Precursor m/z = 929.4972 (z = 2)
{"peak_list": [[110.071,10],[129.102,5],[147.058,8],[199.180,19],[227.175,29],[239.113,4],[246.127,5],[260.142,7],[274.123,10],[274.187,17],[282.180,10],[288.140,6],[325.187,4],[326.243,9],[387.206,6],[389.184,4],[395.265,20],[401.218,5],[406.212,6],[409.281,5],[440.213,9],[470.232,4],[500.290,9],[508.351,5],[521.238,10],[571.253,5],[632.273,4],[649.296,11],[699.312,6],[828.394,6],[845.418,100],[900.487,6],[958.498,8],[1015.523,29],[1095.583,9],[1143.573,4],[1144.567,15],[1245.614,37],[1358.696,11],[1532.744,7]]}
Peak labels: y3 +MQK (406.21) | y4 +D (521.24) | y5 +Q (649.30) | y7 +PV (845.42) | y8 +I (958.50) | y9 +G (1015.52) | y10 +E (1144.57) | y11 +T (1245.61) | y12 +I (1358.70) | y13 +C[+71.0371] (1532.74) | b2 +LI (227.18) | b3 +V (326.24) | b4 +C[+71.0371] (500.29) | b8 (900.49) | y1-H2O (129.10) | y3-NH3 (389.18) | y5-NH3 (632.27) | y7-NH3 (828.39) | a2 (199.18) | internal VC[+71.0371]-CO (246.13) | internal VC[+71.0371] (274.12) | internal PVQ (325.19) | internal IVC[+71.0371] (387.21) | internal PVQD (440.21) | internal PVQDM (571.25) | internal PVQDMQ (699.31)
Ranked matches: {"LIVC[+71.0371]ITEGIPVQDMQK": "90%"}
Mods: propionamide on C4; Theoretical neutral mass: 1856.9740 Da; Intensity explained: 76%; Bond coverage: 11 of 15; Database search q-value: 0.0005

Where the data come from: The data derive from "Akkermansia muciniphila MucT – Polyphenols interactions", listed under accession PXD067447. Sample species: Akkermansia muciniphila ATCC BAA-835. The sample: strain: MucT (ATCC BAA-835); material: cells; medium: basal medium; treatment: vehicle control; time: 21 h. The digesting enzyme was trypsin. The peptide ions were fragmented by HCD; the mass spectrometer was Orbitrap Exploris 480.